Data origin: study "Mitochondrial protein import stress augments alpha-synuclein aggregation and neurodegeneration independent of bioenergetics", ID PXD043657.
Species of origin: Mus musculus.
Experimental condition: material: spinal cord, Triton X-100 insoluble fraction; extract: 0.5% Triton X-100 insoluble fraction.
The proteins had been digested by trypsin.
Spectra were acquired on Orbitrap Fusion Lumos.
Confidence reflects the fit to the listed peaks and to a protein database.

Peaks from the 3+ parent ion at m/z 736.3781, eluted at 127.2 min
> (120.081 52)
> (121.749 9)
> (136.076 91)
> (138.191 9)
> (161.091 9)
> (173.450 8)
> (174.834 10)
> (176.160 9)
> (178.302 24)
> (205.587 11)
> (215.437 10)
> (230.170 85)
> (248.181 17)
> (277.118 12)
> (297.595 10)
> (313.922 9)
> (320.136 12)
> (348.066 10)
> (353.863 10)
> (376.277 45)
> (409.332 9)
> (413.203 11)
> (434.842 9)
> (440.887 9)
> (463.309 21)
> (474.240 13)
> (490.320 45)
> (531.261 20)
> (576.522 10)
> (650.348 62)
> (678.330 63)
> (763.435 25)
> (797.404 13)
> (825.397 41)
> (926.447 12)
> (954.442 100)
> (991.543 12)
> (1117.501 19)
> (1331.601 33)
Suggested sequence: [+229.1629]-DEGFFEYVDILC[+57.0215]NK[+229.1629], probability 99%
Precursor error: +4.6 ppm | Explained intensity: 76% | Bonds covered: 12 of 13 | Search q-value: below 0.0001 | Protein match: Sphingomyelin synthase-related protein 1 (Samd8, Q9DA37) | Location: 86-99 | Residues whose order the peaks leave open: D1-E2
Interpreted peaks:
| m/z | ion |
|---|---|
| 376.277 | y_1 |
| 490.320 | y_2 |
| 650.348 | y_3 |
| 763.435 | y_4 |
| 991.543 | y_6 |
| 474.240 | b_2 |
| 531.261 | b_3 |
| 678.330 | b_4 |
| 825.397 | b_5 |
| 954.442 | b_6 |
| 1117.501 | b_7 |
| 1331.601 | b_9 |
| 797.404 | a_5 |
| 926.447 | a_6 |
| 277.118 | FE internal |
| 120.081 | imm. F |
| 136.076 | imm. Y |
| 230.170 | tag ion |